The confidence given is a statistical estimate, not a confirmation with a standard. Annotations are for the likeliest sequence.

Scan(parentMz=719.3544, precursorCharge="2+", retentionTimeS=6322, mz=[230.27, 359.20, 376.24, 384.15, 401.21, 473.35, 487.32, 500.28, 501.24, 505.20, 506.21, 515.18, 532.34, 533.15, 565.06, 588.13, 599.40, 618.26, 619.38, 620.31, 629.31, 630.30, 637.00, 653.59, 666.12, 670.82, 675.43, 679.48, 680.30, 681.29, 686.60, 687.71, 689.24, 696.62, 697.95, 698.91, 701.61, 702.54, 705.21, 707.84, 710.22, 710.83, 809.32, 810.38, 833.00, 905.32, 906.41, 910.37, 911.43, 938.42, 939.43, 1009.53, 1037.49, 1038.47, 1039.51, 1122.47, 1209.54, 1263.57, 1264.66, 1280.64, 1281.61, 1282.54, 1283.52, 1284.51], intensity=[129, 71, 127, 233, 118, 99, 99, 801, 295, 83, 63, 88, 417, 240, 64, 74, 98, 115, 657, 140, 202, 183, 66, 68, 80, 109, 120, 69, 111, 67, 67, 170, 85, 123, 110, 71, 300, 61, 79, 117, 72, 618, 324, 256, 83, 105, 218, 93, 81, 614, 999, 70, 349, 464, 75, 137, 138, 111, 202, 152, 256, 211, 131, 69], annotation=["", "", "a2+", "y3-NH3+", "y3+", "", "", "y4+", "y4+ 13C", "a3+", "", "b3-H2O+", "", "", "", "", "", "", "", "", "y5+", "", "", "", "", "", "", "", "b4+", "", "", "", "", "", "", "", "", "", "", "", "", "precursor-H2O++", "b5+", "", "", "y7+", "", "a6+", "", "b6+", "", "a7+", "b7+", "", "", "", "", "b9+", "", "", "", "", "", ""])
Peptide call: [TMT6plex]-SSEFEEVPER - confident, 99%
Modifications: a TMT 6/10/11-plex tag on the N-terminus
Monoisotopic mass: 1436.6986 Da
Precursor error: -3.0 ppm
Protein match: Interferon regulatory factor 9 (Irf9, A0A8I5ZQE9)
Protein positions: 91-100
Measured neutral mass: 1436.694 Da

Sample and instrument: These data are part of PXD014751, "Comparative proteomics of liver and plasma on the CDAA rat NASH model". The sample derives from Rattus norvegicus. Sample conditions: strain: Han Wistar (RjHan:WI); time: 12 weeks on diet; diet: CDAA and CSAA animals mixed in one TMT plex. Digestion protease: trypsin. Instrument: Orbitrap Fusion Lumos; fragmentation: CID. Fragment masses are of low resolution, good to about 0.5 m/z.